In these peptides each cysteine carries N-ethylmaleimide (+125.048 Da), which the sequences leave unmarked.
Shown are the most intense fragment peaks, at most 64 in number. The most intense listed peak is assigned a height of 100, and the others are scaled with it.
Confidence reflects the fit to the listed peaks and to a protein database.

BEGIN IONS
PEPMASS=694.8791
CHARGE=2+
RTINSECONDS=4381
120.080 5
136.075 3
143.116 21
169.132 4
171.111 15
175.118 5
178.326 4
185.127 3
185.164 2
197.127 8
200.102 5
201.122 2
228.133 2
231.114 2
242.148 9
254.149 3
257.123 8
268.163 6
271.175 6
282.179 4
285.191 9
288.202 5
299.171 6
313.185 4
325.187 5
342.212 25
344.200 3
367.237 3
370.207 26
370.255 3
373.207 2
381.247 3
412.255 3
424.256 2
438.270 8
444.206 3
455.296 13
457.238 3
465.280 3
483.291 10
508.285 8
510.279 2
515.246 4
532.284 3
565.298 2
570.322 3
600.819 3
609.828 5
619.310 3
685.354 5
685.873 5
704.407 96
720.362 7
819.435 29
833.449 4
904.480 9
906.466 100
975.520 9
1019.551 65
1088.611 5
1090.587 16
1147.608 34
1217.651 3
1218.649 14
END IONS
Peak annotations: 175.118 -> y1 | 288.202 -> y2 | 508.285 -> y4 | 704.407 -> y6 | 819.435 -> y7 | 906.466 -> y8 | 1019.551 -> y9 | 510.279 -> y9²⁺ | 1090.587 -> y10 | 1147.608 -> y11 | 1218.649 -> y12 | 609.828 -> y12²⁺ | 171.111 -> b2 | 242.148 -> b3 | 299.171 -> b4 | 370.207 -> b5 | 483.291 -> b6 | 570.322 -> b7 | 685.354 -> b8 | 271.175 -> y2-NH3 | 565.298 -> y11-H2O²⁺ | 600.819 -> y12-H2O²⁺ | 465.280 -> b6-H2O | 143.116 -> a2 | 342.212 -> a5 | 455.296 -> a6 | 685.873 -> precursor-H2O²⁺ | 169.132 -> internal-PV-CO | 185.127 -> internal-LA | 197.127 -> internal-PV | 200.102 -> internal-AGA | 201.122 -> internal-LS | 254.149 -> internal-PVG | 313.185 -> internal-LAGA | 136.075 -> immonium Y
Leading candidate: GLAGALSDPVGYLR [almost certain, 99%]
Elemental formula: C62H101N17O19
Precursor error: -1.7 ppm
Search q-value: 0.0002
Protein: Rhomboid-type serine protease (FGENESH: predicted gene_8.214, A0A0K3CHS6)
Protein's organism: Rhodotorula toruloides
Precursor neutral mass: 1387.744 Da

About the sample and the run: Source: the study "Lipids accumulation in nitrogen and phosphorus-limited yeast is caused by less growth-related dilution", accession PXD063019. Species listed for the study: Yarrowia lipolytica and Rhodotorula toruloides. Experimental condition: strain: IFO0880; material: cells; method: label-free data-dependent acquisition, Orbitrap Fusion Lumos. The proteins underwent trypsin digestion. These are HCD spectra.